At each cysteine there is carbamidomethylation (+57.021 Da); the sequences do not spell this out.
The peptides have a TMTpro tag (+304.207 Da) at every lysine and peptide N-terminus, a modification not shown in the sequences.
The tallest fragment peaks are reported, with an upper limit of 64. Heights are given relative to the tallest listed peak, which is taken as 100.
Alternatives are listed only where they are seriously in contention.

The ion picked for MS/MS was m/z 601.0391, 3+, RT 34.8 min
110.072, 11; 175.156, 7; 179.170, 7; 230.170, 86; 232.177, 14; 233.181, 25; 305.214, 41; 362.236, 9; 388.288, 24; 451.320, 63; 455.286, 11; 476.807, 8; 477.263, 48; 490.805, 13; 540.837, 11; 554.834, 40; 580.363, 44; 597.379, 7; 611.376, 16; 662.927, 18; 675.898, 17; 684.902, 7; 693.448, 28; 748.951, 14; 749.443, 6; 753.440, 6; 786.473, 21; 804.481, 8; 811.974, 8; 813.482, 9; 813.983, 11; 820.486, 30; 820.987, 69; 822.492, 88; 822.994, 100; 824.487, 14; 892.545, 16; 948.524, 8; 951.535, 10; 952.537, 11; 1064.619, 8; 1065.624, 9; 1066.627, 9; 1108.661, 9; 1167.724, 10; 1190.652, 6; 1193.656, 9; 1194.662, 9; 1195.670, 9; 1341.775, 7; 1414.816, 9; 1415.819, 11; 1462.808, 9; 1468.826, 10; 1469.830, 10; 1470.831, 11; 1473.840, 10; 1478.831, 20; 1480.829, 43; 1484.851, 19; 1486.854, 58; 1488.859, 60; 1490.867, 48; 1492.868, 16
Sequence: GDKAQIEK, probability 99%
Modified residues: only the fixed ones
Chemical formula: C61[13C]21H140N14[15N]6O23
Precursor error: +1.5 ppm
Share of listed intensity explained: 27%
Protein: 60 kDa heat shock protein, mitochondrial (HSPD1, P10809)
Observed mass: 1800.095 Da
Explained peaks:
305.214	whole tag
362.236	b1
451.320	y1
455.286	b3^2
477.263	b2
490.805	b4^2
554.834	b5^2
580.363	y2
611.376	b6^2
662.927	y6^2
675.898	b7^2
693.448	y3
804.481	y4-NH3
892.545	y5
1108.661	b5

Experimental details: Sample conditions: organism: Homo sapiens; influenza A virus; strain: A549; material: cells; fraction: F14. Proteins were cut into peptides with trypsin. Frag. method: HCD.